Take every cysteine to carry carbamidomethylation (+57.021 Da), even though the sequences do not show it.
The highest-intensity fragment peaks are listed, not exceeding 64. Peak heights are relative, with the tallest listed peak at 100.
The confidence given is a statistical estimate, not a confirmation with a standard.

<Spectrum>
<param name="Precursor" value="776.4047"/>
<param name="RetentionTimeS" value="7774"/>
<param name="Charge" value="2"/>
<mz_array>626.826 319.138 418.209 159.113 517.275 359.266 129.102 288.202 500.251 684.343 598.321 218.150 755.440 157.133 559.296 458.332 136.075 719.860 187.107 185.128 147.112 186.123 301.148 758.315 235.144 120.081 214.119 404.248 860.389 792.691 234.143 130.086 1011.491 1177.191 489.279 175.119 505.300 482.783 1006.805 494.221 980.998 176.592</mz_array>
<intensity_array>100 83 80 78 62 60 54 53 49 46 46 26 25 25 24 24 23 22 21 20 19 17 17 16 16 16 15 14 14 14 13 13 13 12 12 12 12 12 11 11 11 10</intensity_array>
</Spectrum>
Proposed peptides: {"IADGPDEVHLTSVAK": 0.99}
Mods: none; Elemental formula: C67H110N18O24; Explained intensity: 35%; Source protein: Acyl-CoA dehydrogenase family member 11 (TRIADDRAFT_22230, B3RRY6); Precursor neutral mass: 1550.795 Da; Order not shown by the fragments: P5-V8, H9-L10, S12-V13
Peak assignments: 147.112 y1, 218.150 y2, 404.248 y4, 505.300 y5, 755.440 y7, 598.321 y11^2, 626.826 y12^2, 684.343 y13^2, 719.860 y14^2, 185.128 b2, 129.102 y1-H2O, 130.086 y1-NH3, 157.133 a2

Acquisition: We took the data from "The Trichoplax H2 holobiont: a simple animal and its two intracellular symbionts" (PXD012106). This one is from Trichoplax sp. H2. The sample: material: whole animals. Digestion: trypsin. MS/MS on Q Exactive, fragmentation by HCD.